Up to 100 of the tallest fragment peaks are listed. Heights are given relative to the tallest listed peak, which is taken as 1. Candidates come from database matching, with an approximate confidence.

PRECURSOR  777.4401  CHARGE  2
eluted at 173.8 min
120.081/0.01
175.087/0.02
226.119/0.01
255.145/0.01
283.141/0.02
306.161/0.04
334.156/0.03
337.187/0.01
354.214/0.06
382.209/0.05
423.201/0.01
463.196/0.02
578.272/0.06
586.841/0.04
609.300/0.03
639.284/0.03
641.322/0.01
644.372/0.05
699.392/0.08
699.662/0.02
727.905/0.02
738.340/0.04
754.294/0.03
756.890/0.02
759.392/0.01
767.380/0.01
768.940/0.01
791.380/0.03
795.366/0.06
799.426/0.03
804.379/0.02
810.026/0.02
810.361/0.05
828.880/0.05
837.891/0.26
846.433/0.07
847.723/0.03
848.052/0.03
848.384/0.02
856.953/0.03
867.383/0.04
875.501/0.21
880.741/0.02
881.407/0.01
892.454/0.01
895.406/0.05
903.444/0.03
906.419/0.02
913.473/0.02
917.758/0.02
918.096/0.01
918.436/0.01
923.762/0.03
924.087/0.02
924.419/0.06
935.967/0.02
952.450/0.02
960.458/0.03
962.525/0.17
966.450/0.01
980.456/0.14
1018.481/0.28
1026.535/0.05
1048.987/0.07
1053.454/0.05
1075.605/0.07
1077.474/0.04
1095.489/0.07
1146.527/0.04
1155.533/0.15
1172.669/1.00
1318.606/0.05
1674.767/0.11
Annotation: 120.081 is F immonium; 226.119 is int(PGA); 283.141 is int(GPGA); 354.214 is a5; 382.209 is b5; 586.841 is y11(2+); 699.392 is y14(2+); 727.905 is y15(2+); 875.501 is y8; 962.525 is y9; 1075.605 is y10; 1172.669 is y11
Ranked matches:
1. VGPGAPLSPSAFVNLK 90%
PTMs: none
Precursor mass error: +2.8 ppm
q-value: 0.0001
Source protein: Putative GCN1 (BN1205_024090, A0A0F7UX84)
Taxon: Toxoplasma gondii
Neutral mass: 1552.866 Da
Likely co-fragmented peptide: FWEVISDEHGIDPTGTYHGDSDLQLDR (4+), giving 334.156 is b2; 463.196 is b3; 644.372 is y5; 846.433 is y7; 1018.481 is y9; 1155.533 is y10; 1318.606 is y11; 1674.767 is y15

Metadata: The study's record names Homo sapiens and Toxoplasma gondii RH. Conditions of this sample: strain: RH AP2XII-1 mAID / AP2XI-2 mAID; material: infected human foreskin fibroblast cells; genotype: AP2XII-1 and AP2XI-2 conditional double knockdown (auxin-inducible degron); treatment: indole-3-acetic acid (AP2 depletion); time: 48 h; medium: DMEM with 10% fetal bovine serum. Protease: trypsin. The mass spectrometer used for acquisition was Q Exactive HF.